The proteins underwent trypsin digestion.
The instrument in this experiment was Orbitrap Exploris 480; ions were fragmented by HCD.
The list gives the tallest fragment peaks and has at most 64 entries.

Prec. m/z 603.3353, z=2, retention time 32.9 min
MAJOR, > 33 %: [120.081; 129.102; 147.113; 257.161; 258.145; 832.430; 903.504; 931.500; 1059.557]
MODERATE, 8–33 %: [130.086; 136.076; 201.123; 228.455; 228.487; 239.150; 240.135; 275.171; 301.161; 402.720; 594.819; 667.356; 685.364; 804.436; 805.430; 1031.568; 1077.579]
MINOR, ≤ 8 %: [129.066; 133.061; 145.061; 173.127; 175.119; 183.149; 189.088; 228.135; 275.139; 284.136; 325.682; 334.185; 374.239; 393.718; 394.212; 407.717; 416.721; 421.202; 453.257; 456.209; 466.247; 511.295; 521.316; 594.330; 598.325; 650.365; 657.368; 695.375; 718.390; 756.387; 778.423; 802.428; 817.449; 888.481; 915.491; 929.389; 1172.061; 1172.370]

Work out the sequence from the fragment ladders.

The precursor has m/z 603.3353 and charge 2+, which gives a neutral mass of 1204.656 Da.

y ladder from the C-terminus, baseline water + proton = 19.018:
y1 147.113: +128.095 = K
y2 275.171: +128.058 = Q
y3 374.239: +99.068 = V
y4 521.316: +147.077 = F
y6 695.375: +174.059 = maybe A + C, or S + S; order not shown
Last y ion to whole peptide (MH+): 510.29 = an open gap

Reading the b ions from the N-terminus, with a proton (1.007) as the start:
b2 145.061: +144.054 = maybe G + S; order not shown
b3 301.161: +156.100 = R
b5 511.295: +210.134 = maybe L/I + P; order not shown
b6 598.325: +87.030 = S
b7 685.364: +87.039 = S
b8 832.430: +147.066 = F
b9 931.500: +99.070 = V
b10 1059.557: +128.057 = Q
Step from the final b ion to the whole peptide (MH+ - H2O): 128.10 = K

Combined: <gap 144.054>R<gap 210.134>SSFVQK. These steps give only the mass of each gap.

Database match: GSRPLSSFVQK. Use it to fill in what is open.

GS weighs 144.053, for the gap of 144.054.
PL weighs 210.137, for the gap of 210.134.
Total: 1204.656 Da calculated, 1204.656 Da from the precursor.

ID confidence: 0.99
Peak identities: 147.113 = y1, 275.171 = y2, 374.239 = y3, 521.316 = y4, 695.375 = y6, 453.257 = y8++, 145.061 = b2, 301.161 = b3, 511.295 = b5, 598.325 = b6, 685.364 = b7, 832.430 = b8, 416.721 = b8++, 931.500 = b9, 466.247 = b9++, 1059.557 = b10, 129.102 = y1-H2O, 130.086 = y1-NH3, 257.161 = y2-H2O, 258.145 = y2-NH3, 888.481 = y8-NH3, 284.136 = b3-NH3, 667.356 = b7-H2O, 334.185 = b7-H2O++, 407.717 = b8-H2O++, 657.368 = a7, 804.436 = a8, 903.504 = a9, 1031.568 = a10, 594.330 = precursor-H2O++, 594.819 = precursor-NH3++, 173.127 = int(LS-CO), 201.123 = int(LS), 228.135 = int(VQ), 120.081 = imm(F)